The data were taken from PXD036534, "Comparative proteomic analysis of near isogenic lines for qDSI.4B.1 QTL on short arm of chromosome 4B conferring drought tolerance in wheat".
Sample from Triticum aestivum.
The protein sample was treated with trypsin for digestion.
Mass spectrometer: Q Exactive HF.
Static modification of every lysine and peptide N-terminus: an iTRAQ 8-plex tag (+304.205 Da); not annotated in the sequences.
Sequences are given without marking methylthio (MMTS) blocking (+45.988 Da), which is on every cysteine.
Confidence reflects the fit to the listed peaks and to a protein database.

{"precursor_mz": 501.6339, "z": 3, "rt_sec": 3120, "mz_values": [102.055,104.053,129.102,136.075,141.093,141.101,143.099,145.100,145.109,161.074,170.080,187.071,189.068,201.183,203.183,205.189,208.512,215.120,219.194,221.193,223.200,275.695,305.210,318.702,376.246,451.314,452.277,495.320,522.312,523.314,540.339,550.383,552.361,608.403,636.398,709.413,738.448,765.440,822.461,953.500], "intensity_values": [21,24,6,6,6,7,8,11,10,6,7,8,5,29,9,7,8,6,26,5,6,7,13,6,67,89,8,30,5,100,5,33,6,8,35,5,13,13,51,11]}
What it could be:
* AFIEGMVK, probability 99%
Mods: only the fixed ones
Elemental formula: C55[13C]14H115N15[15N]2O17S
Monoisotopic mass: 1501.8788 Da
Cleavages seen: 7 of 7
Peaks accounted for:
102.06 imm. E
104.05 imm. M
161.07 internal-GM-CO
187.07 internal-EG
189.07 internal-GM
275.70 y2^2
305.21 cleaved tag
376.25 b1
451.31 y1
495.32 a2
523.31 b2
550.38 y2
608.40 a3
636.40 b3
738.45 y4
765.44 b4
822.46 b5
953.50 b6